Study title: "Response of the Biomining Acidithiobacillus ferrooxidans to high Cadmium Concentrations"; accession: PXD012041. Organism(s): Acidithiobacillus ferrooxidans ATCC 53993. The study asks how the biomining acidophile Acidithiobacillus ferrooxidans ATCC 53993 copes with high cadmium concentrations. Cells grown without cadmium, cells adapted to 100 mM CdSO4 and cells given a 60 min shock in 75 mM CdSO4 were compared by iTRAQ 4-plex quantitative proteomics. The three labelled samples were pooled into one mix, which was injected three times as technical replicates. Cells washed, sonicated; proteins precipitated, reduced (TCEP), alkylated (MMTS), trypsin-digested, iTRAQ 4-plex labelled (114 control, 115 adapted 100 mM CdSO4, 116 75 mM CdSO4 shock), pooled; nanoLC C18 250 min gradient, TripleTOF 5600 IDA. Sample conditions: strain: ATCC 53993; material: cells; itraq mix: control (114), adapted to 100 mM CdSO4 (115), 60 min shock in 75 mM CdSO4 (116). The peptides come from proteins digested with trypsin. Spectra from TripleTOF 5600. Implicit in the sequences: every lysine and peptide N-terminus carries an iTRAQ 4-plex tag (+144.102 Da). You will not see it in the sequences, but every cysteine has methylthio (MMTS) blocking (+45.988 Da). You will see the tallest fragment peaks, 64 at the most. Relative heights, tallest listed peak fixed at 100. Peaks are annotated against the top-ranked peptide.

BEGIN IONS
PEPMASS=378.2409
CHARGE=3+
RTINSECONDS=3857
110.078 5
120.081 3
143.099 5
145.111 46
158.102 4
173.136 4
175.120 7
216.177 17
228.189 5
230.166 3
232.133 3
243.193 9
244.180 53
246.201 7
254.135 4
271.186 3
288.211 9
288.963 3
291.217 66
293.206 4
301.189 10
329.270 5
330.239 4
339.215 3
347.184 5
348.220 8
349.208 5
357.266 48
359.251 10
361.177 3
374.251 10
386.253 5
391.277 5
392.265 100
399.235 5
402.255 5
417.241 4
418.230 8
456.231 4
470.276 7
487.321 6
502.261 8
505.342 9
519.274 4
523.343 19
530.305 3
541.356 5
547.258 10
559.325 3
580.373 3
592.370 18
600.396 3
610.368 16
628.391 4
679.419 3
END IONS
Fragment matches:
ion	m/z
y1	291.22
y2	392.27
y3	505.34
y4	592.37
y5	679.42
b1	244.18
b2	357.27
b4	541.36
b5	628.39
y2-H2O	374.25
b4-H2O	523.34
b5-H2O	610.37
a2	329.27
whole tag	145.11
Possible peptides: {"VLPSSITK": 0.99}
Formula: C46[13C]6H93N11[15N]2O14 | Monoisotopic mass: 1131.7107 Da | Precursor mass error: -8.7 ppm | Intensity explained: 63%